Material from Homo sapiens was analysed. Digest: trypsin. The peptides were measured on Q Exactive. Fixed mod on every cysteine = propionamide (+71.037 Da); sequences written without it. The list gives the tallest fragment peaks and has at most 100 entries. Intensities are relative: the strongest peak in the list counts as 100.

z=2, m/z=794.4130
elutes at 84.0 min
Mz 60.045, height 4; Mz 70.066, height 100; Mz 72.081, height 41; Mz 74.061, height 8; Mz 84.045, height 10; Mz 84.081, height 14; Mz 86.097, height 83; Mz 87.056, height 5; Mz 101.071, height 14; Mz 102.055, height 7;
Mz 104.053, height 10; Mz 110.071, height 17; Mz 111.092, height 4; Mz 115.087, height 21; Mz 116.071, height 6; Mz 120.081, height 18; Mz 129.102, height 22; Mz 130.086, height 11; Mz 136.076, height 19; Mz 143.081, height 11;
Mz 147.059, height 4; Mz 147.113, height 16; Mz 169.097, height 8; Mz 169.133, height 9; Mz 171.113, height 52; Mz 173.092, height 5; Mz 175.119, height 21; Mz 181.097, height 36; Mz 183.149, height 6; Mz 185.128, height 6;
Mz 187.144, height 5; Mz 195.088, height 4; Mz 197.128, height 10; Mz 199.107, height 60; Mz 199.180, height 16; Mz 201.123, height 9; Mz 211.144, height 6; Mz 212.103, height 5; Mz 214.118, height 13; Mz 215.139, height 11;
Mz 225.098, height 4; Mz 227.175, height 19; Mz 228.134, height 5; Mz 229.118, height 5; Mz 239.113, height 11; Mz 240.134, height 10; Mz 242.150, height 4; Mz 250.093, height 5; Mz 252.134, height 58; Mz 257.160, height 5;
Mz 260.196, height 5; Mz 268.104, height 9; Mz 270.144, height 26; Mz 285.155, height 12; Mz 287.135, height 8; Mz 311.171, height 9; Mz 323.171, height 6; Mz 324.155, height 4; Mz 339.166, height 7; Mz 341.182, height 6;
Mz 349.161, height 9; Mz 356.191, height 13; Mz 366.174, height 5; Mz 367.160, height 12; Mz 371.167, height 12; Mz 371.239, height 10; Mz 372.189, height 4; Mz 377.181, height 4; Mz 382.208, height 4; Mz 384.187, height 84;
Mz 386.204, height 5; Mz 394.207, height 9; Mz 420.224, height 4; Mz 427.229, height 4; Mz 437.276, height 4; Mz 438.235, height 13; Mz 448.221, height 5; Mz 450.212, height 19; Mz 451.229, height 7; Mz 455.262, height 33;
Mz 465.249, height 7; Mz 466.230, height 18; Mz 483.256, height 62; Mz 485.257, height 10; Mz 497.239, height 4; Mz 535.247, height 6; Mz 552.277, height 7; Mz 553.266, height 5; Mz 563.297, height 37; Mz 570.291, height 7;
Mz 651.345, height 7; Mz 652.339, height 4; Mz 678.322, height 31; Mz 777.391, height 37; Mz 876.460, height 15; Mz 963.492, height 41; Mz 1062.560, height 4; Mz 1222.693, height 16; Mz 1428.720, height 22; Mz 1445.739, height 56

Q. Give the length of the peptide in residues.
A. Its length is 14 residues.

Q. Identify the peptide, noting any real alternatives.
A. [+43.0058]-VPTANVSVVDLTCR (prob. 90%)

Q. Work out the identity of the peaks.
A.
m/z 60.045: immonium S
m/z 70.066: immonium P
m/z 72.081: immonium V
m/z 74.061: immonium T
m/z 86.097: immonium L/I
m/z 87.056: immonium N
m/z 115.087: a1
m/z 143.081: b1
m/z 175.119: y1
m/z 240.134: b2
m/z 252.134: internal-PTA-H2O
m/z 270.144: internal-PTA
m/z 285.155: internal-ANV
m/z 287.135: internal-TAN
m/z 323.171: b3-H2O
m/z 341.182: b3
m/z 349.161: y2
m/z 372.189: internal-ANVS
m/z 384.187: internal-PTAN
m/z 386.204: internal-TANV
m/z 394.207: b4-H2O
m/z 450.212: y3
m/z 483.256: internal-PTANV
m/z 563.297: y4
m/z 570.291: internal-PTANVS
m/z 678.322: y5
m/z 777.391: y6
m/z 876.460: y7
m/z 963.492: y8
m/z 1062.560: y9
m/z 1428.720: y13-NH3
m/z 1445.739: y13

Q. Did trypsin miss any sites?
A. None.

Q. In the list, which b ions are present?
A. b1, b2 and b3.

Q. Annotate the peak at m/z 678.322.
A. m/z 678.322: y5, the last 5 residues (DLTCR), charge 1+.

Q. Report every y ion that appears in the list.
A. y1, y2, y3, y4, y5, y6, y7, y8, y9 and y13.